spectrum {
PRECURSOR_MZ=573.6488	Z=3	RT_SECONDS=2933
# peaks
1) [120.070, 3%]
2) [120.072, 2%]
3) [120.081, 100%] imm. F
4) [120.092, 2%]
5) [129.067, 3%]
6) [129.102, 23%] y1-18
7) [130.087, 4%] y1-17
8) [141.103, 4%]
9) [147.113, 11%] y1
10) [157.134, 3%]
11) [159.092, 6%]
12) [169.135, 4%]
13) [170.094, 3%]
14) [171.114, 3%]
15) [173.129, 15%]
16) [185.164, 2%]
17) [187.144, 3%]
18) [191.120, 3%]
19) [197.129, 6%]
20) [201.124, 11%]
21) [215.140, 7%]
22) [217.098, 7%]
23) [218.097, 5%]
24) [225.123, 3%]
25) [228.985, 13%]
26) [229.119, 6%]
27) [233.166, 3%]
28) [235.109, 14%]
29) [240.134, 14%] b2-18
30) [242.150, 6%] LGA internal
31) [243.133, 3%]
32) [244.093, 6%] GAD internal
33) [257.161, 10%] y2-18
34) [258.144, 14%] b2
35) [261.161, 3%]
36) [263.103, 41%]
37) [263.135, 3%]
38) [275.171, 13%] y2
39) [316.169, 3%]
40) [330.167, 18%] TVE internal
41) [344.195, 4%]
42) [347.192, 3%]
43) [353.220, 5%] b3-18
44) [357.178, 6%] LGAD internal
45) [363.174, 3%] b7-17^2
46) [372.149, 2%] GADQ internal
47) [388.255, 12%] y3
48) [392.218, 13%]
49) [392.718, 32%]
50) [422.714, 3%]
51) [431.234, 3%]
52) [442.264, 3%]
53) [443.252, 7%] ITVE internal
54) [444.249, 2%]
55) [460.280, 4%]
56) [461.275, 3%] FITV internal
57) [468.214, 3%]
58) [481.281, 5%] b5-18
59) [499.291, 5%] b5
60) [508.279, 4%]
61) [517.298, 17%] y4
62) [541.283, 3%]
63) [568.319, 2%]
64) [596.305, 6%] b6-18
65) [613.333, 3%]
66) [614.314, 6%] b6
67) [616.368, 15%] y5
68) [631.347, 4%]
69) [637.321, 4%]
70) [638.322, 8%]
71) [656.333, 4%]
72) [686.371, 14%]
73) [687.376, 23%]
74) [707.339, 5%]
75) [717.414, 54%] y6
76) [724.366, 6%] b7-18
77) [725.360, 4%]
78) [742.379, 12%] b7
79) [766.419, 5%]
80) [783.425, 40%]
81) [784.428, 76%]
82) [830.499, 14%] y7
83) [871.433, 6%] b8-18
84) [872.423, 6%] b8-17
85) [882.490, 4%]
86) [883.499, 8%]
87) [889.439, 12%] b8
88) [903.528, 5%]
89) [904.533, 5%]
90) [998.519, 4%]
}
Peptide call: EKLGADQFITVEIQK [firm]
PTMs: none | Calculated mass: 1717.9251 Da | Precursor mass error: -0.3 ppm | Bonds covered: 11 of 14 | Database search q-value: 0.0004 | Neutral mass: 1717.925 Da | Order not shown by the fragments: E1-K2, L3-A5
Apparently also in the isolation window: FDVPPELAEK [z=2] - b2 263.103, y3 347.192, y4 460.280, y6 686.371, y7 783.425, y8 882.490

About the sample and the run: Sample details: organism: Metallosphaera javensis; material: whole cells; treatment: none (host monoculture). The enzyme used for digestion was trypsin. Fragmentation by HCD; spectra measured on Orbitrap Exploris 480.